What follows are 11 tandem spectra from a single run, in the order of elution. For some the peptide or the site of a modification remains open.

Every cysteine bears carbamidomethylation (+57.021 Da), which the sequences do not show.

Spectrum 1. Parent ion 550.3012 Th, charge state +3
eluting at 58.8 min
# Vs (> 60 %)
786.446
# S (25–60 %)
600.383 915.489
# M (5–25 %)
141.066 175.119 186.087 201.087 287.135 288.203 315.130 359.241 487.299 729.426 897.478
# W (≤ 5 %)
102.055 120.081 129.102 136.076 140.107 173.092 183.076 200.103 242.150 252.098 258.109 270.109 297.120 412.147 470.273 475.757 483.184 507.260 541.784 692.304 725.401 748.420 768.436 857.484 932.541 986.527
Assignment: AQFEQLK(+56.03)DGKTTVK
Conf.: unlikely, 30%
Annotated peaks: {"102.055": "E immonium", "120.081": "F immonium", "129.102": "y(1)-18", "183.076": "b(2)-17", "200.103": "b(2)", "725.401": "y(12)^2+", "748.420": "y(7)", "932.541": "y(8)"}

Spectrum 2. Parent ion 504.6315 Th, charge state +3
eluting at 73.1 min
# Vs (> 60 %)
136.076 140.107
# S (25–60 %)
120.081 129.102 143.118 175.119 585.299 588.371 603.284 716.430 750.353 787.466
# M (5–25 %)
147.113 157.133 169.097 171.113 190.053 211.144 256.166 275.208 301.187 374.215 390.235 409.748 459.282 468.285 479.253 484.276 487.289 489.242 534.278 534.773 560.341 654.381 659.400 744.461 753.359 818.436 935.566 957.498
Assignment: AITSPLAAGSK(+56.03)PSKK
Conf.: unlikely, 35%
Annotated peaks: {"129.102": "y(1)-18", "147.113": "y(1)", "157.133": "a(2)", "275.208": "y(2)", "654.381": "b(7)", "787.466": "y(7)"}

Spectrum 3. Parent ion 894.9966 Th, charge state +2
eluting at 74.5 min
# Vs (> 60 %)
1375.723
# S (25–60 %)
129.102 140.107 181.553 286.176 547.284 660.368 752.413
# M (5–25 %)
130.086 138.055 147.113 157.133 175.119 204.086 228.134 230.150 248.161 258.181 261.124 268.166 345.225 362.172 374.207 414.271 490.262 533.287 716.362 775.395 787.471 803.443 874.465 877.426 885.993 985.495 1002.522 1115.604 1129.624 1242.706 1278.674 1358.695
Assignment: K(+56.03)TKPYIQVDIGGGQTK
Conf.: probable, 85%
Theoretical neutral mass: 1787.9781 Da | Precursor mass error: +0.3 ppm | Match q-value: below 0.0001 | Source protein: Endoplasmic reticulum chaperone BiP (HSPA5, P11021) | Protein positions: 123-138 | Organism: Homo sapiens | Order not fixed by the main ion series: K1-T2, G12-Q14
Annotated peaks: {"129.102": "y(1)-18", "130.086": "y(1)-17", "147.113": "y(1)", "157.133": "a(1)", "228.134": "internal-QV", "230.150": "y(2)-18", "248.161": "y(2)", "258.181": "a(2)", "261.124": "internal-PY", "268.166": "b(2)-18", "286.176": "b(2)", "374.207": "internal-PYI", "414.271": "b(3)", "490.262": "y(5)", "547.284": "y(6)", "660.368": "y(7)", "716.362": "internal-PYIQVD", "752.413": "y(14)^2+", "775.395": "y(8)", "787.471": "b(6)", "874.465": "y(9)", "885.993": "prec-18^2+", "985.495": "y(10)-17", "1002.522": "y(10)", "1115.604": "y(11)", "1129.624": "b(9)", "1242.706": "b(10)", "1278.674": "y(12)", "1358.695": "y(13)-17", "1375.723": "y(13)"}

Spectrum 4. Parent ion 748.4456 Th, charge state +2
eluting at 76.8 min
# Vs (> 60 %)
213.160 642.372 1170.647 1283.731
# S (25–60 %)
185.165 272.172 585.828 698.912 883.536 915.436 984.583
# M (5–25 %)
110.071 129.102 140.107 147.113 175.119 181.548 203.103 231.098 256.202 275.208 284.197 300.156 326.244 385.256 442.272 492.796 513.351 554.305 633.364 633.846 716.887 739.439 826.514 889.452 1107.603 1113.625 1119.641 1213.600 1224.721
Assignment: VLLGETGK(+56.03)EKLPR
Conf.: probable, 90%
Theoretical neutral mass: 1494.8770 Da | Precursor mass error: -0.2 ppm | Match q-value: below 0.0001 | Source protein: Small ribosomal subunit protein uS17 (RPS11, P62280) | Protein positions: 23-35 | Organism: Homo sapiens | Order not fixed by the main ion series: K8-E9
Annotated peaks: {"175.119": "y(1)", "185.165": "a(2)", "203.103": "internal-ET-28", "213.160": "b(2)", "231.098": "internal-ET", "272.172": "y(2)", "284.197": "internal-LLG", "300.156": "internal-LGE", "326.244": "b(3)", "385.256": "y(3)", "442.272": "y(7)^2+", "492.796": "y(8)^2+", "513.351": "y(4)", "585.828": "y(10)^2+", "633.364": "y(11)-18^2+", "642.372": "y(11)^2+", "698.912": "y(12)^2+", "739.439": "prec-18^2+", "826.514": "y(6)", "883.536": "y(7)", "984.583": "y(8)", "1113.625": "y(9)", "1170.647": "y(10)", "1224.721": "b(11)", "1283.731": "y(11)"}

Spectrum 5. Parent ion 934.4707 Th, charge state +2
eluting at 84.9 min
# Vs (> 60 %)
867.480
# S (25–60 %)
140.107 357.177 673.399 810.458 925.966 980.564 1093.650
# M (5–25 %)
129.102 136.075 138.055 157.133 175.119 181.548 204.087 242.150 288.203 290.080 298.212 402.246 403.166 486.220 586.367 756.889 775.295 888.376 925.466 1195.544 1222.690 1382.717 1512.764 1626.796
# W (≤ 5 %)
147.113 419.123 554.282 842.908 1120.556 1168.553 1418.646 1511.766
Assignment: (+56.03)-KGDECELLGHSK(+56.03)NIR
Conf.: possible, 45%
Close rivals: K(+56.03)GDECELLGHSK(+56.03)NIR (possible, 45%)
Source protein: Elongation factor Tu, mitochondrial (TUFM, P49411) | Protein positions: 289-303 | Organism: Homo sapiens
Annotated peaks (best match): {"157.133": "a(1)", "175.119": "y(1)", "242.150": "b(2)", "288.203": "y(2)", "290.080": "internal-EC", "357.177": "b(3)", "402.246": "y(3)", "403.166": "internal-CEL", "419.123": "internal-ECE", "486.220": "b(4)", "586.367": "y(4)", "673.399": "y(5)", "775.295": "b(6)", "810.458": "y(6)", "867.480": "y(7)", "888.376": "b(7)", "925.466": "prec-18^2+", "925.966": "prec-17^2+", "980.564": "y(8)", "1093.650": "y(9)", "1195.544": "b(10)", "1222.690": "y(10)", "1382.717": "y(11)", "1511.766": "y(12)", "1512.764": "y(12) isotope", "1626.796": "y(13)"}

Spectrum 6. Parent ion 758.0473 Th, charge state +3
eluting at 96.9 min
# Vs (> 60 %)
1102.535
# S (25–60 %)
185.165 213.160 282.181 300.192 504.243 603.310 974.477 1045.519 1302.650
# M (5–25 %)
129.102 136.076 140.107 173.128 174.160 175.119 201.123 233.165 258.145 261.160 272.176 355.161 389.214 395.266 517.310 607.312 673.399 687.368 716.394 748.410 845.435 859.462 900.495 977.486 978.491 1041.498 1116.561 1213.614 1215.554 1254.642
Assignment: MLAAK(+56.03)SADGSAPAGEGEGVTLQR
Conf.: possible, 40%
Annotated peaks: {"175.119": "y(1)", "517.310": "y(4)", "607.312": "y(12)^2+", "673.399": "y(6)", "859.462": "y(8)", "1041.498": "b(11)-18", "1045.519": "y(10)", "1116.561": "y(11)", "1213.614": "y(12)"}

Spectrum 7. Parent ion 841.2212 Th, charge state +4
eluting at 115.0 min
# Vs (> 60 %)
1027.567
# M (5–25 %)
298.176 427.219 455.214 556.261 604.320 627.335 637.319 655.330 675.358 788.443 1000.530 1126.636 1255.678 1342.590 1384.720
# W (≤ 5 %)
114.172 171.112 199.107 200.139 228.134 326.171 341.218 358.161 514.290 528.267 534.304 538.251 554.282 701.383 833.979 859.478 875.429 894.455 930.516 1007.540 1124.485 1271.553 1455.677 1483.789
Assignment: IGPKK(+56.03)PLPDHVSIVEPKDEILPTTPISEQK
Conf.: unlikely, 20%
Close rivals: IGPK(+56.03)KPLPDHVSIVEPKDEILPTTPISEQK (unlikely, 15%)
Annotated peaks (best match): {"171.112": "b(2)", "701.383": "y(6)", "833.979": "b(15)^2+", "1000.530": "y(9)"}

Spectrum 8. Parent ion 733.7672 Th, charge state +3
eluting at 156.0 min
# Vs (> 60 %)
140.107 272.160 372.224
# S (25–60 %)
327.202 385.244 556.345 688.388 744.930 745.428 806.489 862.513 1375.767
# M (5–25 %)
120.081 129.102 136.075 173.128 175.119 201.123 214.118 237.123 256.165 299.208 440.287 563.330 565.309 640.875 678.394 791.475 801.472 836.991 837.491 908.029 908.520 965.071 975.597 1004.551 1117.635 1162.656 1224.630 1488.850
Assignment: SK(+56.03)LAAAILGGVDQIHIK(+56.03)PGAK
Conf.: probable, 90%
Theoretical neutral mass: 2198.2787 Da | Precursor mass error: +0.5 ppm | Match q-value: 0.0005 | Source protein: rRNA 2'-O-methyltransferase fibrillarin (FBL, P22087) | Protein positions: 142-162 | Organism: Homo sapiens | Order not fixed by the main ion series: S1-K2, G9-V11, D12-I14, H15-I16, P18-K21
Annotated peaks: {"129.102": "y(1)-18", "201.123": "y(2)-17", "214.118": "internal-AAA", "256.165": "internal-LAA", "272.160": "b(2)", "327.202": "internal-LAAA", "372.224": "y(4)", "385.244": "b(3)", "440.287": "internal-K(+56.03)LAA", "556.345": "y(5)", "688.388": "y(13)^2+", "744.930": "y(14)^2+", "745.428": "y(14)^2+ isotope", "801.472": "y(15)^2+", "806.489": "y(7)", "836.991": "y(16)^2+", "837.491": "y(16)^2+ isotope", "908.029": "y(18)^2+", "1162.656": "y(10)", "1375.767": "y(13)", "1488.850": "y(14)"}

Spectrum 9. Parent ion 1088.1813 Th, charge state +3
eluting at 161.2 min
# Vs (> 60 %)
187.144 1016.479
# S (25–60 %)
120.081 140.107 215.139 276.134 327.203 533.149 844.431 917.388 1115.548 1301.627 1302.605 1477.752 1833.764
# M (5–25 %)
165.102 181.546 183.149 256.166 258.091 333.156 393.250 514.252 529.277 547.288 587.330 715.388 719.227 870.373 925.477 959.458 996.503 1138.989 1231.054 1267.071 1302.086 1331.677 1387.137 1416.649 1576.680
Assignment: TIFQGIAAK(+56.03)VGTGEPCCDWVGDEGAGHFVK
Conf.: probable, 90%
Theoretical neutral mass: 3261.5223 Da | Precursor mass error: -0.1 ppm | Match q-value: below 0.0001 | Source protein: 6-phosphogluconate dehydrogenase, decarboxylating (PGD, P52209) | Protein positions: 155-184 | Organism: Homo sapiens | Order not fixed by the main ion series: T1-I2, F3-Q4, V10-E14, P15-C16, G24-A25, G26-H27, F28-K30
Annotated peaks: {"120.081": "F immonium", "187.144": "a(2)", "215.139": "b(2)", "256.166": "internal-AK(+56.03)", "258.091": "internal-PC", "276.134": "internal-FQ", "327.203": "internal-AAK(+56.03)", "333.156": "internal-FQG", "393.250": "y(3)", "529.277": "b(5)-18", "533.149": "internal-PCCD", "547.288": "b(5)", "587.330": "y(5)", "715.388": "y(7)", "719.227": "internal-PCCDW", "844.431": "y(8)", "917.388": "y(16)^2+", "959.458": "y(9)", "1016.479": "y(10)", "1115.548": "y(11)", "1138.989": "y(21)^2+", "1231.054": "y(22)^2+", "1301.627": "y(12)", "1302.086": "y(24)^2+", "1387.137": "y(26)^2+", "1416.649": "y(13)", "1576.680": "y(14)", "1833.764": "y(16)"}

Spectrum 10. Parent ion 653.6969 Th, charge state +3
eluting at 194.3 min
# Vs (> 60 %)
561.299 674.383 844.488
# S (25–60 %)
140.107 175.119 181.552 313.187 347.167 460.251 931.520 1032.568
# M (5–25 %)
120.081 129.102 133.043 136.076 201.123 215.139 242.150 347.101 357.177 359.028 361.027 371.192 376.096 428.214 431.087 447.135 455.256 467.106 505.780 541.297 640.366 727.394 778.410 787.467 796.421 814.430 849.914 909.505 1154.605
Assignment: AGK(+56.03)DLVSSLTSGLLTIGDR
Conf.: probable, 90%
Theoretical neutral mass: 1958.0684 Da | Precursor mass error: +0.2 ppm | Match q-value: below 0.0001 | Source protein: ATP-citrate synthase (ACLY, P53396) | Protein positions: 916-934 | Organism: Homo sapiens | Order not fixed by the main ion series: A1-K3, G17-D18
Annotated peaks: {"175.119": "y(1)", "201.123": "internal-SL", "215.139": "internal-LT", "242.150": "internal-GK(+56.03)", "313.187": "b(3)", "347.167": "y(3)", "357.177": "internal-GK(+56.03)D", "428.214": "b(4)", "455.256": "b(9)-18^2+", "460.251": "y(4)", "505.780": "b(10)-18^2+", "541.297": "b(5)", "561.299": "y(5)", "640.366": "b(6)", "674.383": "y(6)", "727.394": "b(7)", "787.467": "y(7)", "796.421": "b(8)-18", "814.430": "b(8)", "844.488": "y(8)", "909.505": "b(9)-18", "931.520": "y(9)", "1032.568": "y(10)", "1154.605": "b(12)-18"}

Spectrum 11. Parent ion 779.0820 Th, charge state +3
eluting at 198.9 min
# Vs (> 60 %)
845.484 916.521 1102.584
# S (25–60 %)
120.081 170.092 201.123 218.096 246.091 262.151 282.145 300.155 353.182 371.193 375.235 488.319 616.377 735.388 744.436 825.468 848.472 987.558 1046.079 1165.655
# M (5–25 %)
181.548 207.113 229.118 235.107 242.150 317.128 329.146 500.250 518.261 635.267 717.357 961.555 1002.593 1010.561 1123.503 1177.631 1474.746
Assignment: NMAEQIIQEIYSQIQSK(+56.03)KK
Conf.: unlikely, 20%
Close rivals: NMAEQIIQEIYSQIQSKK(+56.03)K (unlikely, 15%)
Annotated peaks (best match): {"218.096": "a(2)", "246.091": "b(2)", "317.128": "b(3)", "1002.593": "y(8)", "1102.584": "y(18)-17^2+", "1165.655": "y(9)"}

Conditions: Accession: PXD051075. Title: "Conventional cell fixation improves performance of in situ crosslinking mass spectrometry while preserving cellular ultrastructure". Organisms in this study: Escherichia coli and Homo sapiens. Sample details: strain: A549; material: cells; treatment: 4% formaldehyde fixation; dose: 1 mM labeling reagent; time: 30 min labeling; medium: Ham's F-12K with 10% FBS. Digestion was done with trypsin. Mass spectrometer Orbitrap Eclipse, fragmentation HCD.